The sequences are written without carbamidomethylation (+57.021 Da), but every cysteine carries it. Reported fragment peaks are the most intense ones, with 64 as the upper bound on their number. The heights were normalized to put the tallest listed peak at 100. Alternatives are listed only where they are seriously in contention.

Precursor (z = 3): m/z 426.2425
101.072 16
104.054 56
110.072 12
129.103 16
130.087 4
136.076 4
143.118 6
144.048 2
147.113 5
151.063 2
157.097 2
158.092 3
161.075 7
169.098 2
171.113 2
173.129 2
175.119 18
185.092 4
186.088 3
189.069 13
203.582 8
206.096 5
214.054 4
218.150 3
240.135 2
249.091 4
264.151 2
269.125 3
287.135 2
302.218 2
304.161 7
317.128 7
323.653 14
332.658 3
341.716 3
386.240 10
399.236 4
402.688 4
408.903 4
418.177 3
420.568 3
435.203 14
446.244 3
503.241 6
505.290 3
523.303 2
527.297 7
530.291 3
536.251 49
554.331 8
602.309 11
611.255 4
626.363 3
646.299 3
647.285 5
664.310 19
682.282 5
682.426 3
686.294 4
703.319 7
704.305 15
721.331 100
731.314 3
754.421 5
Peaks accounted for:
* 147.11 = y1
* 218.15 = y2
* 386.24 = y4
* 523.30 = y5
* 399.24 = b3
* 527.30 = b4
* 264.15 = b4^2+
* 626.36 = b5
* 754.42 = b6
* 446.24 = b7^2+
* 530.29 = b9^2+
* 129.10 = y1-18
* 130.09 = y1-17
* 269.13 = b2-17
* 420.57 = parent-17^3+
* 101.07 = immonium Q
* 110.07 = immonium H
Likeliest peptide: REIQVQHPAAK (confidence 0.90)
Mods: none | Formula: C55H93N19O16 | Calculated mass: 1275.7048 Da | Precursor error: +0.7 ppm | Cleavages seen: 7 of 10 | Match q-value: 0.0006 | Protein: T-complex protein 1 subunit gamma (CCT3, P49368) | Position in protein: 68-78 | Peptide ends: one end was not made by the enzyme

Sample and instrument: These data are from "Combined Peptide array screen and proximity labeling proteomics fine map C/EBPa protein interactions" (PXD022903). The biological material was derived from Homo sapiens. Recorded for this sample: strain: NB4; material: cells; genotype: BirA* ligase only (control); extract: neutravidin pulldown of biotinylated proteins; method: BioID, label-free DDA, Q Exactive HF-X. Enzymatic digestion was performed using trypsin. Precursor fragmentation: HCD.